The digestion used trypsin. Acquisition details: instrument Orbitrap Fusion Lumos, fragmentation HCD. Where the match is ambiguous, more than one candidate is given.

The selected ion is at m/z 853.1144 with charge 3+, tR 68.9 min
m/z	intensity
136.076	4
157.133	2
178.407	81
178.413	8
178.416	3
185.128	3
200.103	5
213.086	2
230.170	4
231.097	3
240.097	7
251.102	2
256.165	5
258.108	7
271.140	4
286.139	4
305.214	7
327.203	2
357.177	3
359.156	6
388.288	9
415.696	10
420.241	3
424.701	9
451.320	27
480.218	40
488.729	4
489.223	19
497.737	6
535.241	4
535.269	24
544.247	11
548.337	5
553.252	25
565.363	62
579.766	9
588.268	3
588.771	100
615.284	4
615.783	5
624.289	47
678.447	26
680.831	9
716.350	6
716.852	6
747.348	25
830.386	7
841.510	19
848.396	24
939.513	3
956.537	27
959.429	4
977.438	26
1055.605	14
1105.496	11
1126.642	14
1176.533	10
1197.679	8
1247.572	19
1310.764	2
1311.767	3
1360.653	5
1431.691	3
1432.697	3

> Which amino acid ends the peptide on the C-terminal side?
Lysine, i.e. K.

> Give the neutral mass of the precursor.
Taking the proton mass 1.00728 off the m/z and then multiplying by 3 gives 2556.321 Da.

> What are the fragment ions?
y1 +K(tmtpro) (451.320), y2 +N (565.363), y3 +I (678.447), y4 +Y (841.510), y5 +D (956.537), y6 +V (1055.605), y7 +A (1126.642), y8 +A (1197.679), y9 +L (1310.764), b1 +(tmtpro)-D (420.241), b2 +D (535.269), b4 +PD (747.348), b5 +T (848.396), b6 +E (977.438), b7 +Q (1105.496), b8 +A (1176.533), b9 +A (1247.572), b10 +L (1360.653), b11 +A (1431.691), y2-17 (548.337), y5-17 (939.513), b5-18 (830.386), b6-18 (959.429), int. AL-28 (157.133), int. AL (185.128), int. QA (200.103), int. DP (213.086), int. TE (231.097), int. EQ-18 (240.097), int. AAL (256.165), int. EQ (258.108), int. QAA (271.140), int. AVD (286.139), int. AALA (327.203), int. AAVD (357.177), int. TEQ (359.156), imm. Y (136.076), tag ion (305.214), y9 M+1 (1311.767), b11 M+1 (1432.697)

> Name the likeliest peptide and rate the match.
(tmtpro)-DDPDTEQAALAAVDYINK(tmtpro)
ID confidence: confident
Other contenders: none

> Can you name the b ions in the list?
b1, b2, b4, b5, b6, b7, b8, b9, b10 and b11.

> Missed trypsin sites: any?
There are none.